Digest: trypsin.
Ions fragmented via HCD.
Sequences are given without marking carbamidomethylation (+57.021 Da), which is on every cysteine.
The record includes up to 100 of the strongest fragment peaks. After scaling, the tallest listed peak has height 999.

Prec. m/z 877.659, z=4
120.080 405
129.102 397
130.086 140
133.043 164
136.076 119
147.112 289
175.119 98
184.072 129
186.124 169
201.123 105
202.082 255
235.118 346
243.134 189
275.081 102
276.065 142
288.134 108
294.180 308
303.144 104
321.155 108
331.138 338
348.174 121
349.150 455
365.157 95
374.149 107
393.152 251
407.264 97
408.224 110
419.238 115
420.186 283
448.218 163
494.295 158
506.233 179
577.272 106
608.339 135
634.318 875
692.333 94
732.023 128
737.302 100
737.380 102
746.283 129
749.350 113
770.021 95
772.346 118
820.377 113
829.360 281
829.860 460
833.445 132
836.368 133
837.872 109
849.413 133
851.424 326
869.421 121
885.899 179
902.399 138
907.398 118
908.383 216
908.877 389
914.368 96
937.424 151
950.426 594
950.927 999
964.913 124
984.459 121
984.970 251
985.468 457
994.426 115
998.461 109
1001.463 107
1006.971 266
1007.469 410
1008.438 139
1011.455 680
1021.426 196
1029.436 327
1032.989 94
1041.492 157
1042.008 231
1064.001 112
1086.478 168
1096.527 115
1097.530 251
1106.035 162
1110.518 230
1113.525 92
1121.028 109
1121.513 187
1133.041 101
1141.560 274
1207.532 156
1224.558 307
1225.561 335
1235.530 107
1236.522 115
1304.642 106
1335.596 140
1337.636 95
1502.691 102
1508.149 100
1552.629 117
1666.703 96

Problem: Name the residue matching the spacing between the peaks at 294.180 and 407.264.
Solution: Taking the difference yields 113.084, in agreement with leucine or isoleucine (L/I), residue mass 113.084.

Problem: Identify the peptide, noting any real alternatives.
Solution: [Carbamyl]-DPHLACVAYERGQCDLELINVCNENSLFK
Est. probability: 99%
Also possible: none

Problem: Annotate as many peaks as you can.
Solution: 120.080 (F immonium), 129.102 (y1-H2O), 130.086 (y1-NH3), 133.043 (C(cam) immonium), 136.076 (Y immonium), 147.112 (y1), 294.180 (y2), 365.157 (a3), 374.149 (int NVC), 393.152 (b3), 407.264 (y3), 419.238 (int PHLA), 494.295 (y4), 506.233 (b4), 577.272 (b5), 608.339 (y5), 737.302 (b6), 737.380 (y6), 836.368 (b7), 851.424 (y7), 907.398 (b8), 908.383 (b15++), 908.877 (b15++ iso1), 964.913 (b16++), 984.459 (y16++), 994.426 (y8-NH3), 1001.463 (y25+++), 1011.455 (y8), 1029.436 (b17++), 1110.518 (y9), 1207.532 (y10-NH3), 1224.558 (y10), 1225.561 (y10 iso1), 1337.636 (y11)

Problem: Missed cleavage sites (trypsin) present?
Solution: Number missed: 1, directly after R11.

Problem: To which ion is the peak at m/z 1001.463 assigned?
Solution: The ion y25+++ gives the peak at m/z 1001.463; it corresponds to the last 25 residues (ACVAYERGQCDLELINVCNENSLFK), charge 3+.